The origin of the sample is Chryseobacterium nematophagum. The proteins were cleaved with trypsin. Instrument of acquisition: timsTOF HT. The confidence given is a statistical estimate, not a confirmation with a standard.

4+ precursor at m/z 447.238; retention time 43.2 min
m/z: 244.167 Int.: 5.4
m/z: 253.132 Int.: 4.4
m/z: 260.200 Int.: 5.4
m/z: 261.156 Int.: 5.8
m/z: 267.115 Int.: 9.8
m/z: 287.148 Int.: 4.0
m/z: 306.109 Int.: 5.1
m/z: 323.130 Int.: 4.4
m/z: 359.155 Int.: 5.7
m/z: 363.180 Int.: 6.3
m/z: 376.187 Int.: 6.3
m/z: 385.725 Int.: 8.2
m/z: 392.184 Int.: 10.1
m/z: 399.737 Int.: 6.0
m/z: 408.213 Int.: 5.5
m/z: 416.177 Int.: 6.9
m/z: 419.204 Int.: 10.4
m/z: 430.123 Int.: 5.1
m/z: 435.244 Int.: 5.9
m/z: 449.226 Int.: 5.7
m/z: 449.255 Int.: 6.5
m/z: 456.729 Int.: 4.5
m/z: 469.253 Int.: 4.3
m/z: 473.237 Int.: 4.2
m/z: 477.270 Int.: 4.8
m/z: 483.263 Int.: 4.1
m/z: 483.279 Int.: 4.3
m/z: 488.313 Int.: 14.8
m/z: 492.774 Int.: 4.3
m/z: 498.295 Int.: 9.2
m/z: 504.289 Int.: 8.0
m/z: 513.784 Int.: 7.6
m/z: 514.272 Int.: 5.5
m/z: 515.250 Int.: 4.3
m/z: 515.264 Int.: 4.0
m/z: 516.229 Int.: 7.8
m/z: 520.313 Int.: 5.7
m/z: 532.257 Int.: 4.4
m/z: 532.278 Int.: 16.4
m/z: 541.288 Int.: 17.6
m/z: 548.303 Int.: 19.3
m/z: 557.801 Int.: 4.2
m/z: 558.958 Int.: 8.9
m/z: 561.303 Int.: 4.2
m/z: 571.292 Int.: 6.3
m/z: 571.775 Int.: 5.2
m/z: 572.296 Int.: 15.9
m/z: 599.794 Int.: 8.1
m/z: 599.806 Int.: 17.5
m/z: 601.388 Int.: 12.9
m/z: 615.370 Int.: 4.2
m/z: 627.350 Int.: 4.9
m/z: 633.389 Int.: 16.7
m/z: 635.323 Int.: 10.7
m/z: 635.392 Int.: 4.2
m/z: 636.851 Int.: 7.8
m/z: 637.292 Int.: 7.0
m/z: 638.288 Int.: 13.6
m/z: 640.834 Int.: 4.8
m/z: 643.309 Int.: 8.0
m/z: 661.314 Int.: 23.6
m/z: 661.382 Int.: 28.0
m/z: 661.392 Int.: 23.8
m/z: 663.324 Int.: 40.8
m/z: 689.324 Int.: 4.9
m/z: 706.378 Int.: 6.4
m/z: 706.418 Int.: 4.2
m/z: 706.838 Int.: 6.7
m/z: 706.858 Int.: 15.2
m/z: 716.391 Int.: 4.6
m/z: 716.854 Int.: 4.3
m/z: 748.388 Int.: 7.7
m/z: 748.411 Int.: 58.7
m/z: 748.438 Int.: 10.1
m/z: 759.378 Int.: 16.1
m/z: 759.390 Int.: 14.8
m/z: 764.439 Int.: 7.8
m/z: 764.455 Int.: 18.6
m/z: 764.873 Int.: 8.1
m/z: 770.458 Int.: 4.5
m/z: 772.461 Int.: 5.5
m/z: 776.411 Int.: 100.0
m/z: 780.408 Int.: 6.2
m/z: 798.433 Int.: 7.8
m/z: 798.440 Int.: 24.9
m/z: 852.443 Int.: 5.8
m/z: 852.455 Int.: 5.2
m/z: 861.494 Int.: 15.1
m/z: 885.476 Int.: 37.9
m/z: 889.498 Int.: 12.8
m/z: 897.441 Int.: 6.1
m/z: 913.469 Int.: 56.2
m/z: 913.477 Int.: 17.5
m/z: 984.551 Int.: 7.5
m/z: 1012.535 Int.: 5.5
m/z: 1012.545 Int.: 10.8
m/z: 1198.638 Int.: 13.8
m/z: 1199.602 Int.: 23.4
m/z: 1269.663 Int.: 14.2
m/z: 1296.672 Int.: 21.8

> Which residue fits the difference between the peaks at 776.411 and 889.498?
They sit 113.087 apart, and that matches leucine or isoleucine (L/I) (residue mass 113.084).

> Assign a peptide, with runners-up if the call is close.
IDFRPFIHVEGVDNK
Chance of being right: 99%

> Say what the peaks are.
y2 261.16
y3-NH3 359.16
b3 376.19
y8(2+) 449.23
b8(2+) 513.78
b4-H2O 514.27
y5-NH3 515.25
b4-NH3 515.26
y6-H2O 643.31
y6 661.31
a6 748.41
b6-NH3 759.38
b6 776.41
a7 861.49
b7 889.50
y8 897.44

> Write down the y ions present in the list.
y2, y6 and y8.

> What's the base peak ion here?
The signal at m/z 776.411 is annotated b6: the first 6 residues (IDFRPF), charge 1+.